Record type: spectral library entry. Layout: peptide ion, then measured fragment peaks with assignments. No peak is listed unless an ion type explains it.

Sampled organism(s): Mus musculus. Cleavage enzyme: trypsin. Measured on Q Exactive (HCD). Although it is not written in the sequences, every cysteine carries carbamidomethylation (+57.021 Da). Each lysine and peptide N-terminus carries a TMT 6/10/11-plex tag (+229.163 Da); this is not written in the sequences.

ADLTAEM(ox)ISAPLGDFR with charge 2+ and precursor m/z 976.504
112.087(0.03)[imm. R-NH3] 120.081(0.11)[imm. F] 158.092(0.06)[y1-NH3] 175.119(0.22)[y1] 183.149(0.04)[int. PL-CO] 211.145(0.03)[int. PL]
230.170(0.37)[intact tag] 273.212(0.09)[a1] 301.207(0.13)[b1] 305.161(0.08)[y2-NH3] 322.187(1.00)[y2] 383.192(0.07)[int. PLGD]
388.239(0.02)[a2] 416.234(0.65)[b2] 501.323(0.04)[a3] 529.318(0.12)[b3] 602.372(0.04)[a4] 612.355(0.05)[b4-H2O]
630.365(0.14)[b4] 673.405(0.03)[a5] 683.392(0.03)[b5-H2O] 687.345(0.04)[y6-NH3] 701.402(0.12)[b5] 704.371(0.06)[y6]
775.411(0.03)[y7] 802.451(0.04)[a6] 830.446(0.16)[b6] 862.440(0.06)[y8] 913.483(0.12)[b7-CH4SO] 944.503(0.23)[prec-CH4SO^2]
945.005(0.30)[prec-CH4SO^2 M+1] 1026.568(0.05)[b8-CH4SO] 1058.560(0.07)[y10-CH4SO] 1113.596(0.03)[b9-CH4SO] 1187.607(0.02)[y11-CH4SO] 1258.642(0.03)[y12-CH4SO]
1359.689(0.03)[y13-CH4SO] 1360.690(0.04)[y13-CH4SO M+1] 1472.772(0.05)[y14-CH4SO]
Estimated probability: 99%

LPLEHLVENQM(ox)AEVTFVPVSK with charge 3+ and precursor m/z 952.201
110.072(0.23)[imm. H] 120.081(0.05)[imm. F] 169.134(0.07)[int. VP-CO] 183.113(0.03)[int. VT-H2O] 197.129(0.03)[int. VP] 201.087(0.03)[int. AE]
201.124(0.03)[int. VT] 219.080(0.03)[int. M(ox)A] 230.171(0.49)[intact tag] 243.110(0.03)[int. NQ] 267.109(0.03)[int. EH] 315.260(0.11)[a1]
343.255(0.30)[b1] 376.277(0.22)[y1] 410.251(0.48)[b5^2] 463.309(0.41)[y2] 466.793(0.16)[b6^2] 477.247(0.03)[int. PLEH]
516.327(0.09)[b7^2] 525.398(0.03)[a3] 553.392(0.09)[b3] 562.376(0.07)[y3] 580.849(0.07)[b8^2] 590.330(0.03)[int. PLEHL]
637.872(0.05)[b9^2] 638.371(0.07)[b9^2 M+1] 641.419(0.03)[y4-H2O] 654.439(0.03)[a4] 659.430(1.00)[y4] 682.435(0.30)[b4]
689.399(0.03)[int. PLEHLV] 693.388(0.05)[b10-NH3^2] 701.900(0.11)[b10^2] 758.499(0.10)[y5] 766.908(0.02)[b11-NH3^2] 767.407(0.03)[b11-NH3^2 M+1]
775.417(0.03)[b11^2] 775.920(0.05)[b11^2 M+1] 791.498(0.03)[a5] 819.494(0.15)[b5] 904.584(0.03)[a6] 905.570(0.05)[y6]
932.579(0.12)[b6] 1006.614(0.08)[y7] 1031.646(0.08)[b7] 1160.695(0.03)[b8] 1274.733(0.03)[b9]
Estimated probability: 99%

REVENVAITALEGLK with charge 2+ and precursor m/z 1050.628
230.171(0.99)[intact tag] 376.277(1.00)[y1] 386.272(0.15)[b1] 489.362(0.16)[y2] 498.289(0.13)[b2-NH3] 514.290(0.08)[b7^2]
546.383(0.82)[y3] 586.390(0.04)[a3] 612.353(0.14)[b9-H2O^2] 614.385(0.05)[b3] 621.358(0.05)[b9^2] 656.875(0.04)[b10^2]
657.375(0.06)[b10^2 M+1] 675.425(0.27)[y4] 715.431(0.11)[a4] 743.429(0.24)[b4] 788.509(0.11)[y5] 840.442(0.06)[b5-NH3]
859.545(0.13)[y6] 928.543(0.12)[a6] 939.513(0.05)[b6-NH3] 956.542(0.05)[b6] 960.595(0.23)[y7] 1010.556(0.11)[b7-NH3]
1027.581(0.05)[b7] 1041.626(0.07)[prec-H2O^2] 1042.122(0.33)[prec-NH3^2] 1073.677(0.04)[y8] 1112.658(0.05)[a8] 1123.628(0.04)[b8-NH3]
1140.660(0.04)[b8] 1144.712(0.06)[y9] 1526.873(0.05)[a12] 1554.862(0.11)[b12] 1555.870(0.15)[b12 M+1] 1724.968(0.04)[b14]
1725.979(0.06)[b14 M+1]
Estimated probability: 99%

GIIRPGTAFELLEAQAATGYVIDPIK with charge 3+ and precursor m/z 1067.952
136.076(0.07)[imm. Y] 155.082(0.02)[int. PG] 200.103(0.04)[int. AQ] 230.171(0.14)[intact tag] 243.134(0.02)[int. EL] 271.140(0.02)[int. AQA]
287.193(0.03)[b1] 320.161(0.02)[int. TAF] 322.140(0.03)[int. TGY] 372.281(0.02)[a2] 376.276(0.39)[y1] 400.277(0.03)[b2]
489.361(0.05)[y2] 513.361(0.03)[b3] 568.402(0.02)[y3-H2O] 571.848(0.02)[b9^2] 586.413(1.00)[y3] 636.370(0.17)[b10^2]
652.434(0.03)[b4-NH3] 669.463(0.03)[b4] 692.912(0.17)[b11^2] 701.440(0.07)[y4] 749.455(0.11)[b12^2] 749.955(0.13)[b12^2 M+1]
813.975(0.22)[b13^2] 814.474(0.25)[b13^2 M+1] 849.495(0.15)[b14^2] 913.523(0.14)[b15^2] 914.024(0.20)[b15^2 M+1] 949.043(0.07)[b16^2]
949.544(0.09)[b16^2 M+1] 984.558(0.04)[b17^2] 985.062(0.06)[b17^2 M+1] 1054.590(0.02)[b19-H2O^2] 1133.677(0.02)[y8] 1234.725(0.02)[y9]
1271.736(0.03)[b10] 1384.815(0.02)[b11] 1385.817(0.03)[b11 M+1] 1626.944(0.02)[b13]
Estimated probability: 99%

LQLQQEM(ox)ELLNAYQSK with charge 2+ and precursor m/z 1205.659
230.171(1.00)[intact tag] 315.260(0.23)[a1] 343.255(0.36)[b1] 376.276(0.31)[y1] 443.317(0.11)[a2] 463.308(0.27)[y2]
471.313(0.49)[b2] 556.403(0.12)[a3] 574.342(0.03)[y3-NH3] 584.398(0.15)[b3] 591.368(0.11)[y3] 712.455(0.11)[b4]
754.429(0.10)[y4] 812.524(0.03)[a5] 825.469(0.04)[y5] 826.473(0.04)[y5 M+1] 840.513(0.11)[b5] 939.504(0.06)[y6]
940.513(0.06)[y6 M+1]
Estimated probability: 99%